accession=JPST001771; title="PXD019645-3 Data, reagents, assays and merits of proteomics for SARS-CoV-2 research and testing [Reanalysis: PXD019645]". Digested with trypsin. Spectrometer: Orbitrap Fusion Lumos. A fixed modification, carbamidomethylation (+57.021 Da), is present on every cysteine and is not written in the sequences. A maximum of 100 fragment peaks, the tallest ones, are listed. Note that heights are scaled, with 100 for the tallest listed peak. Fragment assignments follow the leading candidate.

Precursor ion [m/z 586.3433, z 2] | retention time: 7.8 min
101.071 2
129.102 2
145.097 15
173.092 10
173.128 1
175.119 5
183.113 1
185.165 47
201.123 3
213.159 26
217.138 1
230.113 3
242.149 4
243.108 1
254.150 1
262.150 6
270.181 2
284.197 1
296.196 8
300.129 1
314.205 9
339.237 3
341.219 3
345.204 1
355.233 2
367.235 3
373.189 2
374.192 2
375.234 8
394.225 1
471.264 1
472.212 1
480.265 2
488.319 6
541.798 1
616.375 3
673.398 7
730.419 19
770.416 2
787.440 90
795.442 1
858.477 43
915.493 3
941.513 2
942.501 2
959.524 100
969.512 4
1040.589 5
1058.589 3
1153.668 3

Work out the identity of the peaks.
101.071 (imm Q), 145.097 (int(TA-CO)), 173.092 (int(TA)), 173.128 (int(VT-CO)), 175.119 (y1), 183.113 (int(VT-H2O)), 185.165 (a2), 201.123 (int(VT)), 213.159 (b2), 230.113 (int(TAG)), 242.149 (int(QI)), 243.108 (int(GGQ)), 262.150 (y2), 296.196 (b3-H2O), 300.129 (int(GGGQ)), 314.205 (b3), 355.233 (int(QIL)), 367.235 (b4-H2O), 375.234 (y3), 394.225 (y8++), 471.264 (y10-H2O++), 480.265 (y10++), 488.319 (y4), 616.375 (y5), 673.398 (y6), 730.419 (y7), 770.416 (y8-NH3), 787.440 (y8), 858.477 (y9), 941.513 (y10-H2O), 942.501 (y10-NH3), 959.524 (y10), 1040.589 (y11-H2O), 1058.589 (y11)

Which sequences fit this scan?
LVTAGGGQILSR, almost certain

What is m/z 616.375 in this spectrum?
m/z 616.375 = y5; the last 5 residues (QILSR), charge 1+.

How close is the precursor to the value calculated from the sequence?
Referenced to the computed m/z of 586.3433, the error is 0.0 ppm.

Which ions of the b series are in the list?
b2 and b3.

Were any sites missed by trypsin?
No.